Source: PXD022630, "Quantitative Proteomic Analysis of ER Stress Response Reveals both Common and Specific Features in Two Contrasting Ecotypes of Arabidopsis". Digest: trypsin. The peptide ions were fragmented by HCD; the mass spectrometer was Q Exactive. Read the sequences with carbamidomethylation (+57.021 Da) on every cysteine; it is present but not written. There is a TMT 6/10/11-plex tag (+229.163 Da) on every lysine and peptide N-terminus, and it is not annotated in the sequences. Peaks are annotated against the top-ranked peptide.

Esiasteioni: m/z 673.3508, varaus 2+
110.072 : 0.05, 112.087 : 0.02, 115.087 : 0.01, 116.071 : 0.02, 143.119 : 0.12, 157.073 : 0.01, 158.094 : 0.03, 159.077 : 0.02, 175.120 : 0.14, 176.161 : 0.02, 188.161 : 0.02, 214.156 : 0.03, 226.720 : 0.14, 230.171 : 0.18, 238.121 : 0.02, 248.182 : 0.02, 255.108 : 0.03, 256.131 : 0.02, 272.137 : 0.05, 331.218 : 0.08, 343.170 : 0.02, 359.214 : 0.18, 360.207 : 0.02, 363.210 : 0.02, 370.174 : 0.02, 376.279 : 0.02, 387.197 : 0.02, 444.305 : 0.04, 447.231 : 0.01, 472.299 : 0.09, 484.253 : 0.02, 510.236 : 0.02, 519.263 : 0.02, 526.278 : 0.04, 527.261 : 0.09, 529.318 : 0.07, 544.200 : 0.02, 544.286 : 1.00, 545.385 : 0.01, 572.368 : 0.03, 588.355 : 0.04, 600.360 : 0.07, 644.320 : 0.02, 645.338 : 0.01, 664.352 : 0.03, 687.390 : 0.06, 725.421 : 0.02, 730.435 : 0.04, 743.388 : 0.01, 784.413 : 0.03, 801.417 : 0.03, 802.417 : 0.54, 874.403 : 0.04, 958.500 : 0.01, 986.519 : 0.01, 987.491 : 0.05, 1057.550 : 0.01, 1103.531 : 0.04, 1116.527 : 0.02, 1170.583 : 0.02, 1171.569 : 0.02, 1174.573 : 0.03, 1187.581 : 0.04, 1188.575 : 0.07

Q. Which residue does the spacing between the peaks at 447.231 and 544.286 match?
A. Taking the difference yields 97.055, in agreement with proline (P), residue mass 97.053.

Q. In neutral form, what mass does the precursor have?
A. Applying (m/z − 1.00728) × 2 yields 1344.687 Da.

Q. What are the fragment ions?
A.
ion	m/z
y1 +R	175.120
y3 +AN	360.207
y4 +S	447.231
y5 +P	544.286
y9	874.403
y10 +L	987.491
b1 +E	359.214
b2 +L	472.299
b3 +G	529.318
b4 +A	600.360
b5 +S	687.390
b6 +D	802.417
b9 +PSA	1057.550
b10 +N	1171.569
y1-NH3	158.094
y2-NH3	272.137
y3-NH3	343.170
y5-H2O	526.278
y5-NH3	527.261
b6-H2O	784.413
a1	331.218
a2	444.305
a4	572.368
parent-H2O++	664.352
int(AS)	159.077
int(PSA-H2O)	238.121
int(PSA)	256.131
int(PSAN)	370.174
imm(R-NH3)	112.087
whole tag	230.171

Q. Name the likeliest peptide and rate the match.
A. ELGASDPSANR
Assignment confidence: 0.90

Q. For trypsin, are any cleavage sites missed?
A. Missed cleavages: none.

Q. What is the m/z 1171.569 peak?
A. Peak m/z 1171.569 -> b10: the first 10 residues (ELGASDPSAN), charge 1+.

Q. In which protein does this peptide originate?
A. Long chain acyl-CoA synthetase 6, peroxisomal (LACS6, Q8LPS1), residues 689 to 699; it is shared, with other genes numbering 1.